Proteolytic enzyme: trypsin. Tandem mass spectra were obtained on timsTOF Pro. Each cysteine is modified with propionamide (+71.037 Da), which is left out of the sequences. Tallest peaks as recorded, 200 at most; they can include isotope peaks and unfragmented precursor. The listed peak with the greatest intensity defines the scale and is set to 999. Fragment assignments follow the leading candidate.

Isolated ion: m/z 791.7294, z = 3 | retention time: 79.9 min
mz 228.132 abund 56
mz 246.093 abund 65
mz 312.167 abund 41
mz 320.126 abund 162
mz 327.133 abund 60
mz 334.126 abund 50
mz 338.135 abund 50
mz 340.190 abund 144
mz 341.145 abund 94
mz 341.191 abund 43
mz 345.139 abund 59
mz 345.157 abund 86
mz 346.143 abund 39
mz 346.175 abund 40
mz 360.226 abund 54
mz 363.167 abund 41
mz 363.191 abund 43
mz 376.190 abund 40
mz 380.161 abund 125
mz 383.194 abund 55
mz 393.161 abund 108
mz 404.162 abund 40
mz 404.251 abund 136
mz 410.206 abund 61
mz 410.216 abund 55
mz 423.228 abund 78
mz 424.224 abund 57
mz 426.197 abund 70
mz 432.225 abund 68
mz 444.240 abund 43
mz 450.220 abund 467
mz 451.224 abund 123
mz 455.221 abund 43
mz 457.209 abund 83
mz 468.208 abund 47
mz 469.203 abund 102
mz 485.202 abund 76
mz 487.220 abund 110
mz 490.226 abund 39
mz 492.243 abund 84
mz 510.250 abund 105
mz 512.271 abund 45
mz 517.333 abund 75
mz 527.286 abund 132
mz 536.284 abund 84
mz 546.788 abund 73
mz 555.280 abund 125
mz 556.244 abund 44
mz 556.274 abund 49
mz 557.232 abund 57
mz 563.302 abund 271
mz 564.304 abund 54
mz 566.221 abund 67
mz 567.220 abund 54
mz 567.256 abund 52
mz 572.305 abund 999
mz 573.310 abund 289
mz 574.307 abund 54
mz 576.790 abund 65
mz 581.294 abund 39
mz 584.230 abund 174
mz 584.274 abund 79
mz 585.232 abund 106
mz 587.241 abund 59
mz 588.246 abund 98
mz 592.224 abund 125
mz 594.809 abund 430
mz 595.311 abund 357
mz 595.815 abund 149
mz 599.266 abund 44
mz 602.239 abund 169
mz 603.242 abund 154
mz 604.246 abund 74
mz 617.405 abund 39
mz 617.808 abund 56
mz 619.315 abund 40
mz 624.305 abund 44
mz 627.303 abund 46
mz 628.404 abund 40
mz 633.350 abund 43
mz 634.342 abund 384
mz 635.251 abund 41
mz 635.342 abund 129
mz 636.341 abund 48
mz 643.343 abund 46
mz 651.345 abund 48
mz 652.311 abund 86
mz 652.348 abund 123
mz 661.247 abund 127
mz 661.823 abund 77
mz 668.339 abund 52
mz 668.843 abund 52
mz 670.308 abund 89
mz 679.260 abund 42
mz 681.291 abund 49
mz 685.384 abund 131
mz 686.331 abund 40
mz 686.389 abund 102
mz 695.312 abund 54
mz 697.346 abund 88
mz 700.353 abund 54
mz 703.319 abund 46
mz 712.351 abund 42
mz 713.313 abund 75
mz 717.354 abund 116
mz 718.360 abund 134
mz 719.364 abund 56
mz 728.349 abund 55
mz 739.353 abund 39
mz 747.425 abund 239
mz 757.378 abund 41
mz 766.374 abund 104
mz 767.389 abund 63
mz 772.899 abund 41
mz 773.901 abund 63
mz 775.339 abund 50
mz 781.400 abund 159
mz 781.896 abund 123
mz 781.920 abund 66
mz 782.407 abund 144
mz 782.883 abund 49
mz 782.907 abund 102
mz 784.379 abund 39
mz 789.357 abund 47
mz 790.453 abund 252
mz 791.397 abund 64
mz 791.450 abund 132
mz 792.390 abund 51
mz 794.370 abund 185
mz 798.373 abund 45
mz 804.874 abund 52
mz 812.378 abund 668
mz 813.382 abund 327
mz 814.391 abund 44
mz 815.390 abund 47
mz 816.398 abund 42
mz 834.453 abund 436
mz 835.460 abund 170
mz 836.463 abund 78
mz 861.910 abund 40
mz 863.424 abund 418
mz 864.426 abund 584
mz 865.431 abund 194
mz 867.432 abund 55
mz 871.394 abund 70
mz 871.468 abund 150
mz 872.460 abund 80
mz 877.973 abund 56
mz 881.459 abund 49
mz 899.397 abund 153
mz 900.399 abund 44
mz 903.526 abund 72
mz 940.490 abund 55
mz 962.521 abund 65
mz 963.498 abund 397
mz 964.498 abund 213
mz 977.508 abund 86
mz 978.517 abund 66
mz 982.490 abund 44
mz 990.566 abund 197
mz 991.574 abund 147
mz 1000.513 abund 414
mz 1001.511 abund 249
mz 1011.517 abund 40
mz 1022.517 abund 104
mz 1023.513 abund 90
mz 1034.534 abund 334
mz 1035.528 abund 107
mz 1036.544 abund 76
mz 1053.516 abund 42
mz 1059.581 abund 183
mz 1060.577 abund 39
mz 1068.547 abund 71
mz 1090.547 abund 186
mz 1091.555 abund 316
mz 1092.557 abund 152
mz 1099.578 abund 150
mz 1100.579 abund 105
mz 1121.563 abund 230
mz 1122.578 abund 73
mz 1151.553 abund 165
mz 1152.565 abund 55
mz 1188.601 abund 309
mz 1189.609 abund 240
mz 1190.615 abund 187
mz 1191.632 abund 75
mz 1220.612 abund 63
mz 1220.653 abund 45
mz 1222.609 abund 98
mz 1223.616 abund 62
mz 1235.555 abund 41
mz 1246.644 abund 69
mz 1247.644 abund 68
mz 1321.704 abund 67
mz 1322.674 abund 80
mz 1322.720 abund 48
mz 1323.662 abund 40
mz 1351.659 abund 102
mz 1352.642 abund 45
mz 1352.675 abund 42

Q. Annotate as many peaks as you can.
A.
y_3 +ESK 363.19
y_4 +S 450.22
y_5 +L 563.30
y_6 +A 634.34
y_7 +L 747.43
y_8 +S 834.45
y_9 +E 963.50
y_10 +A 1034.53
y_11 +S 1121.56
y_12 +T 1222.61
y_13 +E 1351.66
y_15++ +PL 781.40
b_6 487.22
b_7 +D 602.24
b_9 +PL 812.38
b_11 +PL 1022.52
b_12 +E 1151.55
y_15-NH3++ 772.90
b_4-H2O 341.15
b_6-H2O 469.20
b_7-H2O 584.23
b_8-H2O 681.29
b_9-H2O 794.37
a_9 784.38
internal TGAD 345.14
y_4 iso1 451.22
y_5 iso1 564.30
b_7-H2O iso1 585.23
y_6 iso1 635.34
y_6 iso2 636.34
y_15++ iso1 781.90
b_9 iso1 813.38
b_9 iso2 814.39
y_8 iso1 835.46
y_8 iso2 836.46
y_9 iso1 964.50
b_11 iso1 1023.51
y_10 iso1 1035.53
b_12 iso1 1152.57
y_12 iso1 1223.62

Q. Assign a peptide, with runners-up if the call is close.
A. EGATGADPLPLETSAESLALSESK
Confidence: almost certain, 99%
Further peaks fit a co-eluting peptide: NFTTEQVTAMLLSK, charge 2, m/z 791.92; its peaks: b_3 363.17, y_9 990.57, y_11 1220.65, y_12 1321.70